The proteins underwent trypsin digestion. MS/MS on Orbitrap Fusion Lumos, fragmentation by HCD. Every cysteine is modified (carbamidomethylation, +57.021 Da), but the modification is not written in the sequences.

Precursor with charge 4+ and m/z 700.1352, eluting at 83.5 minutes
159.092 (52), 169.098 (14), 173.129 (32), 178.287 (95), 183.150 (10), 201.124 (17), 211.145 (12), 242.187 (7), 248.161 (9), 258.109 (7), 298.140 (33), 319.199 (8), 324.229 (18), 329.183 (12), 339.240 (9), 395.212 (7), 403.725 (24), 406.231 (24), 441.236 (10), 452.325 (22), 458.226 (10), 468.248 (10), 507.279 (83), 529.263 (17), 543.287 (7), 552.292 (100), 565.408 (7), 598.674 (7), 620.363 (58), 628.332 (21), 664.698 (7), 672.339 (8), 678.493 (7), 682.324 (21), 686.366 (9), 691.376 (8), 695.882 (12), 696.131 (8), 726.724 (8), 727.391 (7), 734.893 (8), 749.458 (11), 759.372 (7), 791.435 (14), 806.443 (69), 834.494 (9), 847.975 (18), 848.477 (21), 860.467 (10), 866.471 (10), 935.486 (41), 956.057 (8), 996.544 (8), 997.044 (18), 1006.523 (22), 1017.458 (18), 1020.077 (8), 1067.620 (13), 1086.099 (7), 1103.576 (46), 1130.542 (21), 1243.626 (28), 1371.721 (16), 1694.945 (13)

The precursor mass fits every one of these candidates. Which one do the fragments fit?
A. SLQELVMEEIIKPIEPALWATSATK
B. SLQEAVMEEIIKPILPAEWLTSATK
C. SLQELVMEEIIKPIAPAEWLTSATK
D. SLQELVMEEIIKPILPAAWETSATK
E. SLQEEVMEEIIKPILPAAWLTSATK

B = SLQEAVMEEIIKPILPAEWLTSATK. Number of matched b and y ions: 8 for A, 31 for B, 19 for C, 8 for D and 12 for E.

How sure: confident, 99%
Assignments: y(10)^2+ (552.292); y(5) (507.279); y(7) (806.443); y(6) (620.363); W immonium (159.092); y(10) (1103.576); y(8) (935.486); internal PAE (298.140); a(2) (173.129); b(11) (1243.626); y(7)^2+ (403.725); y(4) (406.231); internal IIKP (452.325); y(9) (1006.523); b(6) (628.332); b(15)^2+ isotope (848.477); b(10) (1130.542); b(18)^2+ isotope (997.044); b(9) (1017.458); internal PIL (324.229); b(15)^2+ (847.975); b(5) (529.263); b(2) (201.124); b(12) (1371.721); internal PA (169.098); b(14)^2+ (791.435); b(15) (1694.945); internal PI (211.145); p-NH3^4+ (695.882); b(3) (329.183); y(23)^3+ (866.471); y(8)^2+ (468.248); internal PI-CO (183.150); b(4) (458.226); y(15)^2+ (834.494); internal IKP (339.240); y(2) (248.161); b(12)^2+ (686.366); y(3) (319.199); b(18)^2+ (996.544); p-NH3^4+ isotope (696.131); b(13)^2+ (734.893); y(18)^2+ (1020.077); y(7)-NH3^2+ (395.212); y(10)-H2O^2+ (543.287); internal QE (258.109); b(7) (759.372); internal IK (242.187)